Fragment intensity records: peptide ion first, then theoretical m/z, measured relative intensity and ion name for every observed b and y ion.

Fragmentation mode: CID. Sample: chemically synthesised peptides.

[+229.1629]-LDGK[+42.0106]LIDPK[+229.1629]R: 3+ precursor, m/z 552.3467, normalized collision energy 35
1026.603 : 34 [b7+]; 911.576 : 2 [b6+]; 798.492 : 4 [b5+]; 740.961 : 3 [b9++]; 685.408 : 5 [b4+];
656.893 : 5 [y9++]; 629.430 : 3 [y3+]; 599.379 : 18 [y8++]; 570.869 : 1 [y7++]; 532.377 : 3 [y2+];
515.303 : 1 [b3+]; 458.281 : 9 [b2+]; 456.292 : 2 [b6++]; 343.254 : 2 [b1+]; 315.218 : 100 [y3++];
175.119 : 4 [y1+]

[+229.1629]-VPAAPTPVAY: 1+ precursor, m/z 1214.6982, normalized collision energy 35
1033.624 : 37 [b9+]; 962.587 : 24 [b8+]; 886.467 : 100 [y9+]; 766.466 : 27 [b6+]; 718.377 : 11 [y7+];
665.418 : 2 [b5+]; 647.340 : 23 [y6+]; 568.366 : 35 [b4+]; 550.287 : 1 [y5+]; 497.328 : 11 [b3+];
449.239 : 11 [y4+]; 426.291 : 1 [b2+]

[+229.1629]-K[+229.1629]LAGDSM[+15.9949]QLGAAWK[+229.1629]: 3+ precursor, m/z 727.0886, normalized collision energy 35
1236.661 : 12 [y9+]; 1002.593 : 6 [y7+]; 943.598 : 6 [b5+]; 902.495 : 12 [b13++]; 874.535 : 12 [y6+];
809.455 : 41 [b12++]; 773.937 : 69 [b11++]; 761.451 : 66 [y5+]; 738.418 : 31 [b10++]; 709.908 : 100 [b9++];
704.429 : 16 [y4+]; 700.512 : 9 [b2+]; 653.365 : 50 [b8++]; 633.392 : 47 [y3+]; 589.336 : 9 [b7++];
562.355 : 50 [y2+]; 515.818 : 6 [b6++]; 472.302 : 94 [b5++]; 414.789 : 3 [b4++]; 386.278 : 3 [b3++];
376.276 : 25 [y1+]

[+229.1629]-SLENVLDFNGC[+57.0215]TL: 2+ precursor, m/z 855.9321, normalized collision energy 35
1478.715 : 7 [b11+]; 1318.684 : 11 [b10+]; 1261.663 : 25 [b9+]; 1152.535 : 7 [y10+]; 1147.620 : 61 [b8+];
1038.492 : 5 [y9+]; 1000.551 : 56 [b7+]; 939.424 : 32 [y8+]; 885.524 : 100 [b6+]; 826.340 : 60 [y7+];
772.440 : 58 [b5+]; 711.313 : 25 [y6+]; 673.372 : 11 [b4+]; 564.245 : 21 [y5+]; 559.329 : 14 [b3+];
450.202 : 4 [y4+]; 430.286 : 4 [b2+]; 393.180 : 4 [y3+]

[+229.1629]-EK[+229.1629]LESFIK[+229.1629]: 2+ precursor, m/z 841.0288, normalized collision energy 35
1322.845 : 18 [y7+]; 1305.782 : 59 [b7+]; 1192.698 : 39 [b6+]; 1045.629 : 18 [b5+]; 965.587 : 32 [y6+];
958.597 : 78 [b4+]; 852.503 : 22 [y5+]; 829.555 : 21 [b3+]; 723.460 : 76 [y4+]; 716.471 : 34 [b2+];
661.926 : 100 [y7++]; 653.395 : 22 [b7++]; 636.428 : 19 [y3+]; 596.853 : 20 [b6++]; 523.318 : 7 [b5++];
489.360 : 23 [y2+]; 479.802 : 4 [b4++]; 376.276 : 68 [y1+]; 359.213 : 10 [b1+]

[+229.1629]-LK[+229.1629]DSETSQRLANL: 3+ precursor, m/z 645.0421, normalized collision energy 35
1233.607 : 2 [y11+]; 1118.580 : 28 [y10+]; 1031.548 : 2 [y9+]; 902.505 : 12 [y8+]; 901.512 : 5 [b12++];
844.491 : 5 [b11++]; 815.539 : 3 [b3+]; 808.972 : 2 [b10++]; 801.458 : 6 [y7+]; 795.936 : 11 [y12++];
752.430 : 3 [b9++]; 714.426 : 2 [y6+]; 674.380 : 4 [b8++]; 610.350 : 7 [b7++]; 586.367 : 4 [y5+];
566.834 : 7 [b6++]; 516.310 : 18 [b5++]; 451.789 : 6 [b4++]; 408.273 : 100 [b3++]; 350.760 : 4 [b2++];
343.254 : 2 [b1+]

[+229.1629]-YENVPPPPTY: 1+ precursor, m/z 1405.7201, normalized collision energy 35
1224.646 : 22 [b9+]; 1026.546 : 2 [b7+]; 929.493 : 5 [b6+]; 832.440 : 20 [b5+]; 770.408 : 2 [y7+];
735.387 : 64 [b4+]; 671.340 : 100 [y6+]; 636.319 : 22 [b3+]; 574.287 : 8 [y5+]; 522.276 : 6 [b2+];
477.234 : 20 [y4+]